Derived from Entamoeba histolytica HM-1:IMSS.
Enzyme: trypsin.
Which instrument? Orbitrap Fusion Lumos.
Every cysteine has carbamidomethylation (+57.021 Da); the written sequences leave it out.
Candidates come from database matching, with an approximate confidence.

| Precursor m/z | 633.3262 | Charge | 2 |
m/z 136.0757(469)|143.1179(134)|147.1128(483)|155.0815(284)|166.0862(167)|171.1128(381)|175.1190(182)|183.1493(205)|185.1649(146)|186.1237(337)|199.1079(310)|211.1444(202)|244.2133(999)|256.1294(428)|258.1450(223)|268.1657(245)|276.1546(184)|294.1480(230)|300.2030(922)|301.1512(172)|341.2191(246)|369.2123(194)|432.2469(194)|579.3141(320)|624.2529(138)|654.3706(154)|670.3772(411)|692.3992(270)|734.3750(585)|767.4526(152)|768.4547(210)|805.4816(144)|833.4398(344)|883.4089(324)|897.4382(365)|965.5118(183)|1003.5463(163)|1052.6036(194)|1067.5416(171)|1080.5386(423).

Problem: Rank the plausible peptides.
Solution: TPGIYPTIEM(+15.99)K (prob. 99%)

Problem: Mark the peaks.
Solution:
y1 +K	147.1128
y2 +M(+15.99)	294.1480
y6	734.3750
y7 +Y	897.4382
y9 +GI	1067.5416
b2 +TP	199.1079
b3 +G	256.1294
b4 +I	369.2123
y6-CH4SO	670.3772
y7-CH4SO	833.4398
y9-CH4SO	1003.5463
a2	171.1128
a4	341.2191
int(PGI)	268.1657
imm(Y)	136.0757

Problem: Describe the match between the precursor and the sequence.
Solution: Theoretical m/z = 633.3259, thus error = +0.4 ppm.

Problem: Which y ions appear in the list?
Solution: y1, y2, y6, y7 and y9.

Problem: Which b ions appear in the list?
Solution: b2, b3 and b4.

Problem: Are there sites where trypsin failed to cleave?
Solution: Zero missed sites.